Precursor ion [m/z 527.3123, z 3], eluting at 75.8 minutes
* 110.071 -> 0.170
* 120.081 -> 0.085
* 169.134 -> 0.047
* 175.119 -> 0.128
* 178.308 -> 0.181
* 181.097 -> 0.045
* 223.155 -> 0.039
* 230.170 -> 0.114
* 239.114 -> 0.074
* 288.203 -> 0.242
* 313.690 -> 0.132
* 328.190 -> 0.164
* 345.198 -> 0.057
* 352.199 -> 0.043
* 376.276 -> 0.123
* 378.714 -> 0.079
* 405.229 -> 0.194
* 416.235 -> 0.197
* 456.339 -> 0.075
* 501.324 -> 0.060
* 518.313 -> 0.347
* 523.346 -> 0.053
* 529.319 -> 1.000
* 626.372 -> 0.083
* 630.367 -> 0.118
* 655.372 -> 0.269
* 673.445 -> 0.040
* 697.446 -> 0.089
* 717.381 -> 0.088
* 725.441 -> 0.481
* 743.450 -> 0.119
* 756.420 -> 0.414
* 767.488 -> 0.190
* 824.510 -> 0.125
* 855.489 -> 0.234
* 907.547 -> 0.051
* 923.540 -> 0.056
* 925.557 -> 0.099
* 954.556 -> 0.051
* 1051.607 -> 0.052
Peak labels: {"y1+": 175.119, "y3+": 405.229, "y4+": 518.313, "y5+": 655.372, "y5++": 328.190, "y6+": 756.420, "y6++": 378.714, "y7+": 855.489, "y8+": 954.556, "y9+": 1051.607, "b1+": 345.198, "b2+": 416.235, "b3+": 529.319, "b4+": 626.372, "b5+": 725.441, "b6+": 824.510, "b7+": 925.557, "b7-H2O+": 907.547, "a3+": 501.324, "a5+": 697.446, "int TH": 239.114, "int THI": 352.199, "imm. H": 110.071, "whole tag": 230.170}
Best match: [TMT6plex]-DALPVVTHIVMR (confidence 99%)
Modified residues: a TMT 6/10/11-plex tag on the N-terminus
Chemical formula: C68[13C]4H123N18[15N]O18S
Calculated monoisotopic mass: 1578.9119 Da
Precursor error: +2.0 ppm
Intensity explained: 74%
Measured neutral mass: 1578.915 Da

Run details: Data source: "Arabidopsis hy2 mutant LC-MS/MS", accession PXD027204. The sample comes from Arabidopsis thaliana. Conditions of this sample: strain: Col-4; material: seedlings; genotype: wild type; medium: half-strength Murashige and Skoog, 1% sucrose, agar; fraction: 5. Proteins were cut into peptides with trypsin. Instrument: Orbitrap Fusion Lumos; fragmentation: HCD.